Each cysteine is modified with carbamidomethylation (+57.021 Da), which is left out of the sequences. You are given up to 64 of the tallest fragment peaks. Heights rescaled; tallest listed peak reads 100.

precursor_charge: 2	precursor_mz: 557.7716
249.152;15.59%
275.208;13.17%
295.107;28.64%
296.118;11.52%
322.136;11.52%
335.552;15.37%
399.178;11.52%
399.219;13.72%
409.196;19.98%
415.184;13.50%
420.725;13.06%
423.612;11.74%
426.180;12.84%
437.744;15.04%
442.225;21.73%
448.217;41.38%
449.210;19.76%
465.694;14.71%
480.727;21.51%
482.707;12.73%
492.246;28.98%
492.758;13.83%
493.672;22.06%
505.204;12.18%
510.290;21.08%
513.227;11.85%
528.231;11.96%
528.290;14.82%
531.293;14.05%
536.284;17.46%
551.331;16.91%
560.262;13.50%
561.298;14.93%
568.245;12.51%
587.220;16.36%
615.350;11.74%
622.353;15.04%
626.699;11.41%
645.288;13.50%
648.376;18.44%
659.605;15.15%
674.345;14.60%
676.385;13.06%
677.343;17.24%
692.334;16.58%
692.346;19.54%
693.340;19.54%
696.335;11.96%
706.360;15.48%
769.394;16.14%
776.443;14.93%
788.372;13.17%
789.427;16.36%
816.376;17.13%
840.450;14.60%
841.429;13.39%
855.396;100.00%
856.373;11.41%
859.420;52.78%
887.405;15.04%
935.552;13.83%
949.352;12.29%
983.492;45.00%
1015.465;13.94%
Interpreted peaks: y6 (855.396), y7 (983.492), y3 (448.217), y7^2+ (492.246), y5 (692.346), internal KYMI (536.284), y4 (561.298), y5-H2O (674.345)
Candidates, best first:
  MKYMIWDK (very high, 99%)
Chemical formula: C52H79N11O12S2
Mass error: -5.8 ppm
Bonds covered: 5 of 7
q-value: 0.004
Cleavage: one end was not made by the enzyme
Order not fixed by the main ion series: W6-K8

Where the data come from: Recorded for this sample: organism: Macaca fascicularis; material: sperm. The peptides come from proteins digested with trypsin. Data were collected on timsTOF Pro.